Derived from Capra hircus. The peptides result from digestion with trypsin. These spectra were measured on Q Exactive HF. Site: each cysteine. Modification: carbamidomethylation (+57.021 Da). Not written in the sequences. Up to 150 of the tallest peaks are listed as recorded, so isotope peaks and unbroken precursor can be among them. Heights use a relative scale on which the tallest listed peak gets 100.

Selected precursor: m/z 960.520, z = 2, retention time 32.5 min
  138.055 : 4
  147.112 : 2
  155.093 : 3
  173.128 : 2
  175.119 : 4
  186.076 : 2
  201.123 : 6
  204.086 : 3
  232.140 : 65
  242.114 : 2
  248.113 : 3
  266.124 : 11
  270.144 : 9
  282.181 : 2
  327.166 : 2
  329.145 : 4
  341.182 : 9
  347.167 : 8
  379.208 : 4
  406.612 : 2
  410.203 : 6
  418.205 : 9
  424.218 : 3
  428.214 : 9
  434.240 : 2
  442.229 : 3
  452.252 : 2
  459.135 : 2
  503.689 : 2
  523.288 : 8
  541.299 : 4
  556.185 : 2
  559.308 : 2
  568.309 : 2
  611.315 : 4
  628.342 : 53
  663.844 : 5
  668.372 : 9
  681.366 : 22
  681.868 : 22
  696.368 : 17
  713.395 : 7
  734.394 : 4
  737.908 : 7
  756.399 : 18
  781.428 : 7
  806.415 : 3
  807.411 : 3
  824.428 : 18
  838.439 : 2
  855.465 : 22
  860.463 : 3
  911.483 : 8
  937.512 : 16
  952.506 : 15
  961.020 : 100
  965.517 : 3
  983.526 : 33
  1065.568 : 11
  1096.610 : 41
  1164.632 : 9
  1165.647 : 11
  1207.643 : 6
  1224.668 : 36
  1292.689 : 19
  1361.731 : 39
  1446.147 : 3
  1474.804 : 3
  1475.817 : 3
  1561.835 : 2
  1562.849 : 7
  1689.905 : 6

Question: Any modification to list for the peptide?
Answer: No reportable modification.

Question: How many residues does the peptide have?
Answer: 18 residues in total.

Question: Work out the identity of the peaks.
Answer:
mz,ion
175.12,y1 +R
232.14,y2 +G
347.17,y3 +D
418.21,y4 +A
628.34,y6 +PL
756.40,y7 +Q
855.47,y8 +V
983.53,y9 +Q
1096.61,y10 +L
1224.67,y11 +Q
1361.73,y12 +H
681.37,y12^2
1474.80,y13 +I
737.91,y13^2
1561.84,y14 +S
781.43,y14^2
860.46,y16^2 +SA
201.12,b2 +VT
559.31,b6
696.37,b7 +H
824.43,b8 +Q
937.51,b9 +L
1065.57,b10 +Q
1164.63,b11 +V
1292.69,b12 +Q
611.32,y6-NH3
838.44,y8-NH3
965.52,y9-H2O
1207.64,y11-NH3
270.14,b3-H2O
341.18,b4-H2O
428.21,b5-H2O
541.30,b6-H2O
806.42,b8-H2O
173.13,a2
668.37,a7
266.12,internal-HQ
282.18,internal-PLA
379.21,internal-IHQ
681.87,y12^2 M+1
1475.82,y13 M+1

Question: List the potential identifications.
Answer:
* VTSASIHQLQVQPLADGR (0.99)

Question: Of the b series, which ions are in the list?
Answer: b2, b6, b7, b8, b9, b10, b11 and b12.